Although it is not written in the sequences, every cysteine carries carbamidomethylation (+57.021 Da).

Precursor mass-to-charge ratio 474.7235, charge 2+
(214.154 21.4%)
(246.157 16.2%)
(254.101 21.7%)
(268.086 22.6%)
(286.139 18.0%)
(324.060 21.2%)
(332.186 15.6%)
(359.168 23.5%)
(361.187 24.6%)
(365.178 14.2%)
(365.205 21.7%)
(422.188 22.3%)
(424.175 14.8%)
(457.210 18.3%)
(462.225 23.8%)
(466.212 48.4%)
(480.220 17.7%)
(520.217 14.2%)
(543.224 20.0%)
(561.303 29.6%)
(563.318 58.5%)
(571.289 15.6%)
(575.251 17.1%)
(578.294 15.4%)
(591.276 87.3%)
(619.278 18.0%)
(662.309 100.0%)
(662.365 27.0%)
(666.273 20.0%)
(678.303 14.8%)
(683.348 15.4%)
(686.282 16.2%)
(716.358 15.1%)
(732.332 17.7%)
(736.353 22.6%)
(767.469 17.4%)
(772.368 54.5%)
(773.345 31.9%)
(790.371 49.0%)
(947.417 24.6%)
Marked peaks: y2+ (246.157) | y3+ (361.187) | y4+ (462.225) | y5+ (591.276) | y6+ (662.309) | y7+ (790.371) | y7-H2O+ (772.368) | y7-NH3+ (773.345) | precursor-NH3++ (466.212)
Proposed peptide: ASQAETDAR [99%]
Mods: none; Formula: C36H61N13O17; Monoisotopic mass: 947.4308 Da; Mass error: +1.7 ppm; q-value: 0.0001; Protein: non-specific protein-tyrosine kinase (CCNA_00163, A0A0H3C4L4); Precursor neutral mass: 947.432 Da

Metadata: This sample is of Caulobacter vibrioides NA1000 origin. Enzymatic digestion was performed using trypsin. The mass spectrometer was timsTOF Pro.